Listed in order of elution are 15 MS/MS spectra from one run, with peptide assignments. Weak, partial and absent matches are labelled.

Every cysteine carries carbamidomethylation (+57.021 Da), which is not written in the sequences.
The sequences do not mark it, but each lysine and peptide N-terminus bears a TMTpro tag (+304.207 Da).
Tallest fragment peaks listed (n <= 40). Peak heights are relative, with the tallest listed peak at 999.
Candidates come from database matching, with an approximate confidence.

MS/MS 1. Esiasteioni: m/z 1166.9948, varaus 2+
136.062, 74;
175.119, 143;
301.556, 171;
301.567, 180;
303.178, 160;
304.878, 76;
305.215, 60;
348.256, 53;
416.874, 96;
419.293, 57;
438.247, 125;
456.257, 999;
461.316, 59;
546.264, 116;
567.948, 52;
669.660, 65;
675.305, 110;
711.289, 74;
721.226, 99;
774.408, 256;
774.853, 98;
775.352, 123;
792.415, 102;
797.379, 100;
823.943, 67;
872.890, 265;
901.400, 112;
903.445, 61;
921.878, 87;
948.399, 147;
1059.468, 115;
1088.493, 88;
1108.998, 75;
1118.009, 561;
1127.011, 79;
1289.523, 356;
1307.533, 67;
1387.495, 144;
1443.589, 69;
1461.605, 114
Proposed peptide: RES(ph)DESGESAPEEGGEGAR (strong) or RESDES(ph)GESAPEEGGEGAR (very weak)
Positional isomers that this scan does not fully resolve.
Modified residues: phosphorylation on S3 | Precursor mass error: -1.1 ppm | Protein: Autophagy-related protein 9A (Atg9a, Q68FE2) | Protein's organism: Mus musculus | Neutral mass: 2331.975 Da
Peak annotations (best match): 1118.01 -> precursor-H3PO4++, 774.41 -> b4-H3PO4, 303.18 -> y3, 175.12 -> y1, 546.26 -> y6, 1059.47 -> y11, 1461.61 -> y15, 901.40 -> y9, 675.31 -> y7, 1443.59 -> y15-H2O, 903.45 -> b5-H3PO4, 305.22 -> intact tag, 461.32 -> b1

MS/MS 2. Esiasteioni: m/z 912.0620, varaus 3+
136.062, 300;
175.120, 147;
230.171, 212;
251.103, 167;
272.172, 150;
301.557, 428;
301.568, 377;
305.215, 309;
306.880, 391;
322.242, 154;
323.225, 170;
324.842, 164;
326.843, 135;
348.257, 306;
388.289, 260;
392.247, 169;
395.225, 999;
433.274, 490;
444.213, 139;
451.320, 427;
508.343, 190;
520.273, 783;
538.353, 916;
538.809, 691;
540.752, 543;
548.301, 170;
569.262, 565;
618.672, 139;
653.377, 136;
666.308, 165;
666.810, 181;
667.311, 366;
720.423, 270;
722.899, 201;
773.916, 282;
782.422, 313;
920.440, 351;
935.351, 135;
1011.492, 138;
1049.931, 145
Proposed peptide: QNGSNDSDRYS(ph)DNDEDSK (very weak) or QNGSNDS(ph)DRYSDNDEDSK (very weak) or QNGSNDSDRY(ph)SDNDEDSK (very weak)
Positional isomers that this scan does not fully resolve.
Protein: Lamina-associated polypeptide 2, isoforms beta/delta/epsilon/gamma (Tmpo, Q61029) | Protein's organism: Mus musculus | Neutral mass: 2733.164 Da
Peak annotations (best match): 538.35 -> y2, 433.27 -> b1, 451.32 -> y1, 920.44 -> b6, 782.42 -> y4, 305.22 -> intact tag, 1049.93 -> b16-H3PO4++, 1011.49 -> y6, 653.38 -> y3

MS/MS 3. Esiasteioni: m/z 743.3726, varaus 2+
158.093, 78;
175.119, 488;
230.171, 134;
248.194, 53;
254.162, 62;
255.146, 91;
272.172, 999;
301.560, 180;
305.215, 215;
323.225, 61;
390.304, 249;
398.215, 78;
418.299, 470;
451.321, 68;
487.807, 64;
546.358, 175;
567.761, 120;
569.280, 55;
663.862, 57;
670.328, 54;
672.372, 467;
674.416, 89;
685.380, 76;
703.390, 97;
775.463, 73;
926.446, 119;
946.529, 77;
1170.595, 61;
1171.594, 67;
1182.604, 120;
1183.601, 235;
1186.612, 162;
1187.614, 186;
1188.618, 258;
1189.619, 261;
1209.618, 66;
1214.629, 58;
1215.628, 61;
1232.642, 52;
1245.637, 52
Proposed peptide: IQQTGNTS(ph)PR (strong)
Modified residues: phosphorylation on S8 | Precursor mass error: -0.2 ppm | Neutral mass: 1484.731 Da
Peak annotations: 272.17 -> y2, 175.12 -> y1, 418.30 -> b1, 390.30 -> a1, 305.22 -> intact tag, 546.36 -> b2, 255.15 -> y2-NH3, 674.42 -> b3, 158.09 -> y1-NH3, 946.53 -> b6, 775.46 -> b4, 254.16 -> y2-H2O

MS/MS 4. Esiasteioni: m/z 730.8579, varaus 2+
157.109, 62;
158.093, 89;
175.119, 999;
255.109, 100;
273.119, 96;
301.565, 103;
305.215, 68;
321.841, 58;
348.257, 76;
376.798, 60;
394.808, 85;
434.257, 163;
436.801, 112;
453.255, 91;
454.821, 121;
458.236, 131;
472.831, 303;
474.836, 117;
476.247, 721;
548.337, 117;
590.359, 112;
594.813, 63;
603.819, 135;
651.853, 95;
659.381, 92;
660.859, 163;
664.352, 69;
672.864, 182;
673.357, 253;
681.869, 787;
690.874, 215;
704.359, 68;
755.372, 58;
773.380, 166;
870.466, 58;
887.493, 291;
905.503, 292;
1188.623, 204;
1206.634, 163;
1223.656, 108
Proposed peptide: ERS(ph)LDSVDR (weak) or ERSLDS(ph)VDR (weak)
Positional isomers that this scan does not fully resolve.
Protein: Disks large-associated protein 3 (Dlgap3, Q6PFD5) | Protein's organism: Mus musculus | Neutral mass: 1459.701 Da
Peak annotations (best match): 175.12 -> y1, 681.87 -> precursor-H3PO4++, 476.25 -> y4, 887.49 -> b5-H3PO4, 1188.62 -> b8-H3PO4, 773.38 -> y7-H3PO4, 434.26 -> b1, 458.24 -> y4-H2O, 590.36 -> b2, 273.12 -> y2-NH3, 659.38 -> b3-H3PO4, 158.09 -> y1-NH3, 305.22 -> intact tag, 704.36 -> y6, 594.81 -> b8-H3PO4++, 157.11 -> y1-H2O

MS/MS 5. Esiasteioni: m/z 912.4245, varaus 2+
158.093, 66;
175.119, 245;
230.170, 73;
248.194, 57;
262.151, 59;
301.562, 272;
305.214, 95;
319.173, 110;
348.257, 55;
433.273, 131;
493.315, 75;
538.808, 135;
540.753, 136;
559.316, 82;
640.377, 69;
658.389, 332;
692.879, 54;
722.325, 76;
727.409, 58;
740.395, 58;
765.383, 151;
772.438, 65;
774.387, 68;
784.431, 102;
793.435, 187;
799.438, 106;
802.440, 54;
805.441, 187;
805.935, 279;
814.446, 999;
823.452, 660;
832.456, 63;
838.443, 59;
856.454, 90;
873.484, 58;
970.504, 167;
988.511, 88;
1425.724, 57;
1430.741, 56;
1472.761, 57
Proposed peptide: QGS(ph)GRES(ph)PSLVSR (moderate) or QGS(ph)GRESPS(ph)LVSR (very weak) or QGS(ph)GRESPSLVS(ph)R (very weak)
Positional isomers that this scan does not fully resolve.
Protein: Ataxin-2-like protein (Atxn2l, Q7TQH0) | Protein's organism: Mus musculus | Neutral mass: 1822.834 Da
Peak annotations (best match): 658.39 -> y6, 175.12 -> y1, 433.27 -> b1, 305.21 -> intact tag, 856.45 -> y8-H3PO4, 559.32 -> b3-H3PO4, 640.38 -> y6-H2O, 158.09 -> y1-NH3, 772.44 -> b5-H3PO4, 262.15 -> y2, 727.41 -> y7-H3PO4

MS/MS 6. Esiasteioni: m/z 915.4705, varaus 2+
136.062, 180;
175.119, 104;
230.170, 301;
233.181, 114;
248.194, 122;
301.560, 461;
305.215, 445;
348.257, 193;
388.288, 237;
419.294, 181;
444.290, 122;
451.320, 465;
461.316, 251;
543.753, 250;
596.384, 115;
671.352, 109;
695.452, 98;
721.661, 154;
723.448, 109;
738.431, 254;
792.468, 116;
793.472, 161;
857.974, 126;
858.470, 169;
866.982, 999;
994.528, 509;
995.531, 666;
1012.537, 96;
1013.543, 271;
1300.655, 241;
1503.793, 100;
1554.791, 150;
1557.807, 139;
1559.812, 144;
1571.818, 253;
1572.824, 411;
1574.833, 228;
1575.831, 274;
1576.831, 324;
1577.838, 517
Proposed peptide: RYVS(ph)SDGTEK (weak) or RYVSS(ph)DGTEK (weak)
Positional isomers that this scan does not fully resolve.
Protein: Ankyrin-2 (Ank2, Q8C8R3) | Protein's organism: Mus musculus | Neutral mass: 1828.926 Da
Peak annotations (best match): 994.53 -> b6-H3PO4, 451.32 -> y1, 305.22 -> intact tag, 738.43 -> y4, 461.32 -> b1, 792.47 -> b4-H3PO4, 596.38 -> a2, 723.45 -> b3, 695.45 -> a3

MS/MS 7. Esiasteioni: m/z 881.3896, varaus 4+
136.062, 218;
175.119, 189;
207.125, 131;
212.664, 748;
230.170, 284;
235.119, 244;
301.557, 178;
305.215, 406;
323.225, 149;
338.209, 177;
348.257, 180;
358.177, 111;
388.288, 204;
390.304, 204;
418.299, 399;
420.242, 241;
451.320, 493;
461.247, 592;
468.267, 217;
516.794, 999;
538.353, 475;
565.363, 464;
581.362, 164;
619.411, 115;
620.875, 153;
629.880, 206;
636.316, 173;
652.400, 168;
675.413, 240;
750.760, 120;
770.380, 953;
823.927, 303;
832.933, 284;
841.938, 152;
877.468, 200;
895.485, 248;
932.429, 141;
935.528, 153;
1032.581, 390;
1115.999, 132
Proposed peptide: DTDSTGS(ph)PDRDGM(ox)QPS(ph)PHEPPYHSK (very weak) or DTDS(ph)TGSPDRDGM(ox)QPS(ph)PHEPPYHSK (very weak) or DTDS(ph)TGS(ph)PDRDGM(ox)QPSPHEPPYHSK (very weak) or DTDST(ph)GSPDRDGM(ox)QPS(ph)PHEPPYHSK (very weak)
Positional isomers that this scan does not fully resolve.
Neutral mass: 3521.529 Da
Peak annotations (best match): 516.79 -> y6++, 451.32 -> y1, 538.35 -> y2, 305.22 -> intact tag, 1032.58 -> y6, 420.24 -> b1, 675.41 -> y3, 468.27 -> y5++, 338.21 -> y3++, 636.32 -> b3, 935.53 -> y5, 358.18 -> PPY internal

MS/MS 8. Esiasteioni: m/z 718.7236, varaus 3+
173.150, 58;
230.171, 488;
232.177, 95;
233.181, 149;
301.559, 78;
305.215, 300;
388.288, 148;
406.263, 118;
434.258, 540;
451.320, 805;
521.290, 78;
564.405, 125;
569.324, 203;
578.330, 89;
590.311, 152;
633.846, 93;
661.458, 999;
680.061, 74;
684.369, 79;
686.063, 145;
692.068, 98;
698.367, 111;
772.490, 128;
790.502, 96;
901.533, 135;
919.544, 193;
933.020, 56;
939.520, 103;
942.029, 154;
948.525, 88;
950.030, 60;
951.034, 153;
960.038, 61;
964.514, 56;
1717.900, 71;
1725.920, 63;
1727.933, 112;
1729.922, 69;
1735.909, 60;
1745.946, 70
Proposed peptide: ESS(ph)KDEEPLK (very strong)
Modified residues: phosphorylation on S3 | Precursor mass error: +2.4 ppm | Protein: Microtubule-associated protein 2 (Map2, P20357) | Protein's organism: Mus musculus | Neutral mass: 2153.149 Da
Peak annotations: 661.46 -> y3, 451.32 -> y1, 434.26 -> b1, 305.22 -> intact tag, 569.32 -> b5-H3PO4++, 919.54 -> y5, 590.31 -> b3-H3PO4, 686.06 -> precursor-H3PO4+++, 901.53 -> y5-H2O, 772.49 -> y4-H2O, 564.41 -> y2, 406.26 -> a1, 698.37 -> b7-H3PO4++, 790.50 -> y4, 633.85 -> b6-H3PO4++, 521.29 -> b2

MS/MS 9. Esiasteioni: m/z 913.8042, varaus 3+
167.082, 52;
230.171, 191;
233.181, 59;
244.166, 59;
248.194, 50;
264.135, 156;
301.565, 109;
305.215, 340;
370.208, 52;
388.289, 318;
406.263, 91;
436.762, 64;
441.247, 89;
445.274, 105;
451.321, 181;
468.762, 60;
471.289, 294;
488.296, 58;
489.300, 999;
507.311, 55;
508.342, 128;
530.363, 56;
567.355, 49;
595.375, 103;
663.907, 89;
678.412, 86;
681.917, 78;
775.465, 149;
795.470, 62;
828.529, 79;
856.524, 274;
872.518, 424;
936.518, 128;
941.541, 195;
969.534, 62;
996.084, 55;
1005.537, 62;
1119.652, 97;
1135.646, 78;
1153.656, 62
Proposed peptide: TTPPT(ph)QKPPS(ph)PPM(ox)SGK (moderate) or TT(ph)PPTQKPPS(ph)PPM(ox)SGK (very weak)
Positional isomers that this scan does not fully resolve.
Protein: Abl interactor 2 (Abi2, P62484) | Protein's organism: Mus musculus | Neutral mass: 2738.391 Da
Peak annotations (best match): 489.30 -> b2-H2O, 872.52 -> y6-CH4SO, 305.22 -> intact tag, 451.32 -> y1, 775.47 -> y5-CH4SO, 508.34 -> y2, 936.52 -> y6, 595.38 -> y3, 406.26 -> b1, 678.41 -> y4-CH4SO, 436.76 -> y6-CH4SO++, 1005.54 -> y7-H3PO4, 468.76 -> y6++, 507.31 -> b2

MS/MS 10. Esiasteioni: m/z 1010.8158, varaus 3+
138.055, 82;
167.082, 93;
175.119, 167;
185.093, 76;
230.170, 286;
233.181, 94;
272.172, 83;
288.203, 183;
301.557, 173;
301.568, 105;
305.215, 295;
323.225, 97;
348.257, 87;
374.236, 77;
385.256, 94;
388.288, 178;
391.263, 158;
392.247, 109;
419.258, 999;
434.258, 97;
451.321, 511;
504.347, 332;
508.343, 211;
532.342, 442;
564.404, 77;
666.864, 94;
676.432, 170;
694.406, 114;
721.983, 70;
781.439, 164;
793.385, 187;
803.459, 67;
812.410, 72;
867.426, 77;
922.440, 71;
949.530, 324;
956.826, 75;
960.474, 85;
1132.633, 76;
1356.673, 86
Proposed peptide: NLPSSM(ox)FVSSDDASRS(ph)PASGEGK (moderate) or NLPSSM(ox)FVSSDDAS(ph)RSPASGEGK (very weak)
Positional isomers that this scan does not fully resolve.
Protein: Lariat debranching enzyme (Dbr1, Q923B1) | Protein's organism: Mus musculus | Neutral mass: 3029.426 Da
Peak annotations (best match): 419.26 -> b1, 451.32 -> y1, 532.34 -> b2, 504.35 -> a2, 949.53 -> y7, 305.22 -> intact tag, 508.34 -> y2, 781.44 -> y5, 391.26 -> a1, 694.41 -> y4, 666.86 -> y11-H3PO4++, 167.08 -> PS-H2O internal, 185.09 -> PS internal, 1132.63 -> b8-CH4SO, 803.46 -> b5

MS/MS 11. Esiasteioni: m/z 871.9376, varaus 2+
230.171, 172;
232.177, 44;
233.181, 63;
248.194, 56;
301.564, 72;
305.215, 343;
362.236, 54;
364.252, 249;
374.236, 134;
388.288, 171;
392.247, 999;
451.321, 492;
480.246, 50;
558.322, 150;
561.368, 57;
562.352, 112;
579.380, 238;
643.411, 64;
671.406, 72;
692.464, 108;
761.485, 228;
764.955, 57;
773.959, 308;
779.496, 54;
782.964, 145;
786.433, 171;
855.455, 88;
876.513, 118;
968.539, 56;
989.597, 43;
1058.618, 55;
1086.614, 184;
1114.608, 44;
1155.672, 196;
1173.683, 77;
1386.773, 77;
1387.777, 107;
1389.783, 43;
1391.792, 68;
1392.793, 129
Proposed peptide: SPS(ph)IDS(ph)IQK (weak) or S(ph)PSIDS(ph)IQK (weak)
Positional isomers that this scan does not fully resolve.
Neutral mass: 1741.861 Da
Peak annotations (best match): 392.25 -> b1, 451.32 -> y1, 305.22 -> intact tag, 364.25 -> a1, 579.38 -> y2, 761.49 -> y4-H3PO4, 786.43 -> b5-H3PO4, 558.32 -> b3-H3PO4, 876.51 -> y5-H3PO4, 562.35 -> y2-NH3, 692.46 -> y3, 671.41 -> b4-H3PO4, 561.37 -> y2-H2O, 989.60 -> y6-H3PO4

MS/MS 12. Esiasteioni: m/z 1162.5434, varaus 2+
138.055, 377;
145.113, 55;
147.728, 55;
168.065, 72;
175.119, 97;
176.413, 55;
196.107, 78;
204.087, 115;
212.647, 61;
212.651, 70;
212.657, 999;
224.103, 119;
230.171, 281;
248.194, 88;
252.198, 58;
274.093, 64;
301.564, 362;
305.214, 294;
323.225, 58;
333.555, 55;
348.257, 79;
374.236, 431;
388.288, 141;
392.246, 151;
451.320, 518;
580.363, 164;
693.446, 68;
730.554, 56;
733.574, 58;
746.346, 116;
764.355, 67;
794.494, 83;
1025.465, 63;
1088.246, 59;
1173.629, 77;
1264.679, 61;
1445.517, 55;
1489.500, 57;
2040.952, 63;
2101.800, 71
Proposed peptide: SPCDS(ph)GYSYETIEK (moderate) or SPCDSGY(ph)SYETIEK (very weak) or S(ph)PCDSGYSYETIEK (very weak)
Positional isomers that this scan does not fully resolve.
Protein: Microtubule-associated protein 1B (Map1b, P14873) | Protein's organism: Mus musculus | Neutral mass: 2323.072 Da
Peak annotations (best match): 451.32 -> y1, 305.21 -> intact tag, 580.36 -> y2, 392.25 -> b1, 746.35 -> b4-H2O, 794.49 -> y4, 1173.63 -> y7, 693.45 -> y3, 764.36 -> b4

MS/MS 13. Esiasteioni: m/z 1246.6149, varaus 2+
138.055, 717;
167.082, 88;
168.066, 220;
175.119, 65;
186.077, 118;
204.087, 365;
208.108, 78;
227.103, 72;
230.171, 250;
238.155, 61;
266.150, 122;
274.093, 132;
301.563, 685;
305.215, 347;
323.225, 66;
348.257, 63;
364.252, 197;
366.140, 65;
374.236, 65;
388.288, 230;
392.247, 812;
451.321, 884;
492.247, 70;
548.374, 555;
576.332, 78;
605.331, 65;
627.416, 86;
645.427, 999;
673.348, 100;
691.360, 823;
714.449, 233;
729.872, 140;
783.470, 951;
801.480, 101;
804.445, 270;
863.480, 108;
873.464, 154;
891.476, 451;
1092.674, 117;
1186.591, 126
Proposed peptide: SPSDLSPES(ph)PVLSS(ph)PPK (strong)
Modified residues: phosphorylation on S9 and phosphorylation on S14 | Precursor mass error: +0.3 ppm | Neutral mass: 2491.215 Da
Peak annotations: 645.43 -> y3, 451.32 -> y1, 691.36 -> b4, 392.25 -> b1, 548.37 -> y2, 891.48 -> b6, 305.22 -> intact tag, 804.45 -> b5, 714.45 -> y4-H3PO4, 364.25 -> a1, 873.46 -> b6-H2O, 1186.59 -> b9-H3PO4, 863.48 -> a6, 801.48 -> y5-H3PO4, 673.35 -> b4-H2O, 627.42 -> y3-H2O, 576.33 -> b3, 227.10 -> PE internal

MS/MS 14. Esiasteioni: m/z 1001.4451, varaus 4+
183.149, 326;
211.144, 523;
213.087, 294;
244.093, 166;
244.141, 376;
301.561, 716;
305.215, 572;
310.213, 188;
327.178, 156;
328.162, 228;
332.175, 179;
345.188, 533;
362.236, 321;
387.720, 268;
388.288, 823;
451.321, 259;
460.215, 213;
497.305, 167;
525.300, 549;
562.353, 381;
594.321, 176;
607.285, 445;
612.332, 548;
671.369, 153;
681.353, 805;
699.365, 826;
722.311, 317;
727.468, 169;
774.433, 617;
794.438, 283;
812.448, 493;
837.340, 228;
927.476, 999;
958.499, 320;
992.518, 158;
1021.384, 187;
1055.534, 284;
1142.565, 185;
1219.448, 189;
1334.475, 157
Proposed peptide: GYSSLDQSPDEKPLVALDTDS(ph)DDDFDM(ox)S(ph)R (moderate) or GYSSLDQSPDEKPLVALDT(ph)DSDDDFDM(ox)S(ph)R (very weak)
Positional isomers that this scan does not fully resolve.
Protein: Protein FAM219A (Fam219a, Q9D772) | Protein's organism: Mus musculus | Neutral mass: 4001.751 Da
Peak annotations (best match): 927.48 -> b6, 699.37 -> b4, 681.35 -> b4-H2O, 774.43 -> PDEK internal, 305.22 -> intact tag, 525.30 -> b2, 612.33 -> b3, 211.14 -> PL internal, 812.45 -> b5, 562.35 -> EK internal, 244.14 -> y2-H3PO4, 183.15 -> PL-CO internal, 362.24 -> b1, 958.50 -> b12++, 213.09 -> PD internal, 1055.53 -> b7, 794.44 -> b5-H2O, 310.21 -> PLV internal, 1142.57 -> b8, 594.32 -> b3-H2O, 497.31 -> a2, 244.09 -> DQ internal, 671.37 -> a4

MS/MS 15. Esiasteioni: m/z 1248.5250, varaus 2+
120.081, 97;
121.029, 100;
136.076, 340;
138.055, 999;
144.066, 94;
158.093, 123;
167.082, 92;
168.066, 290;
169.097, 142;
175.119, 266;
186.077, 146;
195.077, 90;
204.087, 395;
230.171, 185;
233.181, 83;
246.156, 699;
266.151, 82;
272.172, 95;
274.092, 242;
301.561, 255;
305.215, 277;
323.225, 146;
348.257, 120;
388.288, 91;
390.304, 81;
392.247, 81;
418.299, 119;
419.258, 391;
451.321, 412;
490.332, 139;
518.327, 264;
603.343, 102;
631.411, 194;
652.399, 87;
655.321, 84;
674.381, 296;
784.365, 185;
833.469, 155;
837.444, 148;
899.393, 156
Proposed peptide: NVLSDS(ph)VES(ph)SDDEFFDAR (weak) or NVLSDS(ph)VESS(ph)DDEFFDAR (very weak) or NVLSDSVES(ph)S(ph)DDEFFDAR (very weak)
Positional isomers that this scan does not fully resolve.
Neutral mass: 2495.035 Da
Peak annotations (best match): 246.16 -> y2, 419.26 -> b1, 305.22 -> intact tag, 175.12 -> y1, 518.33 -> b2, 631.41 -> b3, 784.37 -> y6, 899.39 -> y7, 833.47 -> b5, 490.33 -> a2, 158.09 -> y1-NH3, 120.08 -> Imm-F, 655.32 -> y5

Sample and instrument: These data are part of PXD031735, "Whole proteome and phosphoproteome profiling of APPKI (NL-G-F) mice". Source species: Mus musculus. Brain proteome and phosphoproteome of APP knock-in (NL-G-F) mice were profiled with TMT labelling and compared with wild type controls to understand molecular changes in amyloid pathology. Conditions of this sample: material: brain. Peptides were generated by digestion with trypsin. Fragmentation: HCD; instrument: Q Exactive HF.